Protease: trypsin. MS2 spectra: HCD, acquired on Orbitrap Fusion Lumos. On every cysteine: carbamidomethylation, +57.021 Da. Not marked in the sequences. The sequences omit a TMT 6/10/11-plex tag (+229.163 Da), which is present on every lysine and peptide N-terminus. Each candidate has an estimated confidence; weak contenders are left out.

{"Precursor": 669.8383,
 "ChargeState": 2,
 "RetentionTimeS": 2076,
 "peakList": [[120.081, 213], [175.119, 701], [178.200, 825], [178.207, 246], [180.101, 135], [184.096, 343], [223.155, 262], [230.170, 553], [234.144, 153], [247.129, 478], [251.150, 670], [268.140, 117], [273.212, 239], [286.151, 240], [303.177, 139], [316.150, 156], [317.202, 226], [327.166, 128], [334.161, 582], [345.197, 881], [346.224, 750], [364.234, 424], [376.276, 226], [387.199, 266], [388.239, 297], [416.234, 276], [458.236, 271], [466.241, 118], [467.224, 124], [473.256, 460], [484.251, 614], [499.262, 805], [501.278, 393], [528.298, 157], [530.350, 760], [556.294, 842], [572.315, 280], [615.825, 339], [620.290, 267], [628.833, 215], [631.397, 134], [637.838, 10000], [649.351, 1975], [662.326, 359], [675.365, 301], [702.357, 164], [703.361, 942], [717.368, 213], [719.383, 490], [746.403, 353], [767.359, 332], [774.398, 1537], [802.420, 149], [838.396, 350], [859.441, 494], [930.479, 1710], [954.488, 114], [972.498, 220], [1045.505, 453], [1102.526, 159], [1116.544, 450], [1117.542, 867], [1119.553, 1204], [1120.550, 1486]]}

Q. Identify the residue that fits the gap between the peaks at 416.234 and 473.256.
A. A gap of 57.022 fits glycine (G), residue mass 57.021.

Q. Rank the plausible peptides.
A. DAGM(+15.99)FAPTQR, confident, 99%

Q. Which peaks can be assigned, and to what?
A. 120.081 is immonium F; 175.119 is y1; 230.170 is intact tag; 286.151 is y2-NH3; 303.177 is y2; 317.202 is a1; 345.197 is b1; 387.199 is y3-NH3; 388.239 is a2; 416.234 is b2; 473.256 is b3; 484.251 is y4-NH3; 501.278 is y4; 556.294 is b4-CH4SO; 572.315 is y5; 620.290 is b4; 637.838 is precursor-CH4SO^2+; 702.357 is y6-NH3; 703.361 is b5-CH4SO; 719.383 is y6; 767.359 is b5; 774.398 is b6-CH4SO; 802.420 is y7-CH4SO; 838.396 is b6; 859.441 is y8-CH4SO; 930.479 is y9-CH4SO; 972.498 is b8-CH4SO

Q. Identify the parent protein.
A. Choline-phosphate cytidylyltransferase A (Pcyt1a, P49586), residues 187 to 196.